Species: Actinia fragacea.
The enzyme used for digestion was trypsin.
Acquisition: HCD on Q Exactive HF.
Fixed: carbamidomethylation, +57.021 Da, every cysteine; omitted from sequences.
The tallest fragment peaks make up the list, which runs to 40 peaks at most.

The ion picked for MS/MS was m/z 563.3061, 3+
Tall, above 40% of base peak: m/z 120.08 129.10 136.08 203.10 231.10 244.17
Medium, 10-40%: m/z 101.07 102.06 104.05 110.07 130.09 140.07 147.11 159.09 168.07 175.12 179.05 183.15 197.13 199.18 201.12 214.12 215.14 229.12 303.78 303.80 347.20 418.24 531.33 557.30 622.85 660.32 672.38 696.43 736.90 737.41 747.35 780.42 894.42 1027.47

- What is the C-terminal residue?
  Arginine (R)

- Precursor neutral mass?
  Result 1686.896 Da; calc: (m/z − 1.00728) × 3.

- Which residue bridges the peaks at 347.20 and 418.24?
  For a gap of 71.04, the match is alanine (A), with residue mass 71.04.

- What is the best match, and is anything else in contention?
  * QSEVSRLEDLLAATR (prob. 99%)

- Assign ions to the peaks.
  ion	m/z
precursor-H2O+++	557.30
y4+	418.24
E immonium	102.06
a1+	101.07
y1+	175.12
y14++	780.42
y11++	622.85
y13++ 13C	737.41
b9-NH3+	1027.47
y13++	736.90
y5+	531.33
y12++	672.38
y3+	347.20

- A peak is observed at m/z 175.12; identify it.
  At m/z 175.12: y1+, corresponding to the last residue (R), charge 1+.

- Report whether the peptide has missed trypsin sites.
  Missed after R6; count 1.

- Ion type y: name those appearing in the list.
  y1, y3, y4, y5, y11, y12, y13 and y14.